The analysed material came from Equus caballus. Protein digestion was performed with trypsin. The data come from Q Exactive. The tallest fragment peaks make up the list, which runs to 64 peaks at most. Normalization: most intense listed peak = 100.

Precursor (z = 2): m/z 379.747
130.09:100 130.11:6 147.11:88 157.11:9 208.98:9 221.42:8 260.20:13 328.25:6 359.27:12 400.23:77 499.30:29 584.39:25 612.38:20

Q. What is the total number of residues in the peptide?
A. The peptide has 7 residues.

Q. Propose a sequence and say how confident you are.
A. RATAVIK (95%)

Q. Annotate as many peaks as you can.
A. 147.11: y1, 260.20: y2, 359.27: y3, 400.23: b4, 499.30: b5, 612.38: b6, 130.09: y1-NH3, 584.39: a6

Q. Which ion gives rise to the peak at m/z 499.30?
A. That peak, m/z 499.30, is b5: the first 5 residues (RATAV), charge 1+.

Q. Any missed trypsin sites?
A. n = 1; after R1.

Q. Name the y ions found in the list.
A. y1, y2 and y3.

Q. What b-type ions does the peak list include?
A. b4, b5 and b6.